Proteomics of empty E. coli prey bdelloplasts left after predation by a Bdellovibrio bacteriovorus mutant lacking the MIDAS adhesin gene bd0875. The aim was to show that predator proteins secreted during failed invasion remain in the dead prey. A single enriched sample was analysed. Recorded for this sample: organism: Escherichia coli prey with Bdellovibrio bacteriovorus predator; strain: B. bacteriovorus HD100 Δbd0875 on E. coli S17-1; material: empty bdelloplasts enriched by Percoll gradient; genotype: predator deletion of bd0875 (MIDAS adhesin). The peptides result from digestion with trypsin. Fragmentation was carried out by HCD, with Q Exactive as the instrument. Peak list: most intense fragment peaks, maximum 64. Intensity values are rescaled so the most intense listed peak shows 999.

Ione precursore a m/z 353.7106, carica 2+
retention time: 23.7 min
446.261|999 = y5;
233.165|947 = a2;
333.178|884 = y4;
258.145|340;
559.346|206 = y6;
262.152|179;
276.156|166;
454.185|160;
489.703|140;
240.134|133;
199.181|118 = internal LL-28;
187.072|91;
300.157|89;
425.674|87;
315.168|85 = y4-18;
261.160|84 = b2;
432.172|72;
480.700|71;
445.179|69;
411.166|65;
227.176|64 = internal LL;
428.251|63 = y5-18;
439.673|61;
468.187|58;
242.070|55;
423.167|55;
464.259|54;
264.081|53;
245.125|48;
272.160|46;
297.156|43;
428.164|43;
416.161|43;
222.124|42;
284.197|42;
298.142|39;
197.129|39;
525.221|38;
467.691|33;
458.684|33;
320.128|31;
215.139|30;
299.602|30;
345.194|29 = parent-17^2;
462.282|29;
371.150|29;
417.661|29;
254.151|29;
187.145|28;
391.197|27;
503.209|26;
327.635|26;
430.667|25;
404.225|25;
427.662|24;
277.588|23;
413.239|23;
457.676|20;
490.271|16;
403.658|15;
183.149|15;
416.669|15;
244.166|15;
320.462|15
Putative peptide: FLLATAA
Confidence: 70%
Precursor neutral mass: 705.407 Da